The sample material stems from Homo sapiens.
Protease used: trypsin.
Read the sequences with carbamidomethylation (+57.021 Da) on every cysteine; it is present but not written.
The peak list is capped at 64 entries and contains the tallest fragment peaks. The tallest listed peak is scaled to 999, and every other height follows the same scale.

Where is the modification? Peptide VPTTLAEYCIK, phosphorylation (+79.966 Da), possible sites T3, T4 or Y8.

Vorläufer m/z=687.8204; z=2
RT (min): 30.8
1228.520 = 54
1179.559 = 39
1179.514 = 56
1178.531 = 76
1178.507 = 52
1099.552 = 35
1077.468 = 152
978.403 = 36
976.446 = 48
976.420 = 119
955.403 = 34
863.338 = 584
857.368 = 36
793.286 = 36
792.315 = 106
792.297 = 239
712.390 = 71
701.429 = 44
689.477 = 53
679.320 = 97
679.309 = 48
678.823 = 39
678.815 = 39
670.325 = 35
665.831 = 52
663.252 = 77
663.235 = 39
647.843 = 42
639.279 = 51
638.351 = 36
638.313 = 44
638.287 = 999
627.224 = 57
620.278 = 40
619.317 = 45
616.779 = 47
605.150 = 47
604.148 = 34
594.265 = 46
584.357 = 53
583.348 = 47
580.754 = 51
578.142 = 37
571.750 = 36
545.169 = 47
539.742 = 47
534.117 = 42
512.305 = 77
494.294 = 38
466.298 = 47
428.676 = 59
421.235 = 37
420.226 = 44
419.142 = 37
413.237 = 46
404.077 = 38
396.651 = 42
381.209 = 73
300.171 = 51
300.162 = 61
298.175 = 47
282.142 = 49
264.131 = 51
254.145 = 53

The modification lies on Y8, hence VPTTLAEY[Phospho]CIK. Localization to Y8 is in line with y5 at 792.297, y6 at 863.338 and y7 at 976.420; localization to T4 is not. There is a fit between y5 at 792.297, y6 at 863.338 and y8 at 1077.468 and Y8, and none between y5 at 792.297, y6 at 863.338 and y8 at 1077.468 and T3.

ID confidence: near certain, 99%
Fragment annotation:
b3: 298.175
b4-H2O: 381.209
y5^2+: 396.651
PTTL internal: 413.237
y3: 420.226
b5-H2O: 494.294
b5: 512.305
y9-H2O^2+: 580.754
b6: 583.348
AEY[Phospho]C internal: 604.148
y10^2+: 638.287
y4: 663.252
prec-H2O^2+: 678.815
prec-NH3^2+: 679.309
b7: 712.390
y5: 792.297
y6: 863.338
b8: 955.403
y7: 976.420
y8: 1077.468
y9: 1178.507
y9 isotope: 1179.514
b10: 1228.520